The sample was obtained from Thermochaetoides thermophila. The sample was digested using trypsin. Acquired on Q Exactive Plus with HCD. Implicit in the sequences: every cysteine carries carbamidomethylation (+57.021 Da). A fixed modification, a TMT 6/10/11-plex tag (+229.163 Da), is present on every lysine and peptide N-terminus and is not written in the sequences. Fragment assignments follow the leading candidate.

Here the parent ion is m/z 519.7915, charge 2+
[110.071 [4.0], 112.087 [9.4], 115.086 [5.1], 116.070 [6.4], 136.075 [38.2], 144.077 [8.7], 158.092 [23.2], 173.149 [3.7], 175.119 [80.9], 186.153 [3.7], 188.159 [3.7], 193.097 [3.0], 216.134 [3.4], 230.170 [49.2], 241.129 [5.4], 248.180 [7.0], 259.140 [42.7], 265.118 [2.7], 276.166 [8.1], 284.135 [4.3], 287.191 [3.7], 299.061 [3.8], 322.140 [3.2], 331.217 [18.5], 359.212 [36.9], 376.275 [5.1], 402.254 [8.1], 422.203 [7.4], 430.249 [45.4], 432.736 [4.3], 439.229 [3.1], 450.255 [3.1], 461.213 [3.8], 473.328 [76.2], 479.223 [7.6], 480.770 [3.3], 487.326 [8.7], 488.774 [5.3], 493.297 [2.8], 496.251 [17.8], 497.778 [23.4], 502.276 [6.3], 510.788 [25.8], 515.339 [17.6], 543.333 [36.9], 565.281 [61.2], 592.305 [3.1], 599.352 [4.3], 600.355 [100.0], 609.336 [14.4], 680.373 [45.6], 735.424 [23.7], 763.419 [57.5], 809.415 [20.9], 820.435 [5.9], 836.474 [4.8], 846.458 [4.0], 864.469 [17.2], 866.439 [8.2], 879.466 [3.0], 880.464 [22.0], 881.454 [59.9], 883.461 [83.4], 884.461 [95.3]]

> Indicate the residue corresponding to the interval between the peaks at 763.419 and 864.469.
The spacing of 101.050 matches threonine (T), whose residue mass is 101.048.

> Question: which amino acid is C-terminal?
The residue is arginine (R).

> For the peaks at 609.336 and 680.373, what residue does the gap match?
The gap is 71.037, which matches alanine (A), residue mass 71.037.

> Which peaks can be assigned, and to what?
175.119  y1 +R
276.166  y2 +T
439.229  y3 +Y
496.251  y4 +G
609.336  y5 +I
680.373  y6 +A
359.212  b1 +E
430.249  b2 +A
543.333  b3 +I
600.355  b4 +G
763.419  b5 +Y
864.469  b6 +T
158.092  y1-NH3
259.140  y2-NH3
422.203  y3-NH3
479.223  y4-NH3
592.305  y5-NH3
846.458  b6-H2O
331.217  a1
402.254  a2
515.339  a3
735.424  a5
836.474  a6
510.788  precursor-H2O++
265.118  internal-YT
322.140  internal-GYT
112.087  R-NH3 immonium
136.075  Y immonium
230.170  cleaved tag

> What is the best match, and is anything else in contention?
- EAIGYTR (very strong, 99%)

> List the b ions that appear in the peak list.
b1, b2, b3, b4, b5 and b6.

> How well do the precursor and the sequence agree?
The m/z should be 519.7927 in theory, so the error is -2.3 ppm.

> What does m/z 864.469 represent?
The signal at m/z 864.469 corresponds to b6, namely the first 6 residues (EAIGYT), charge 1+.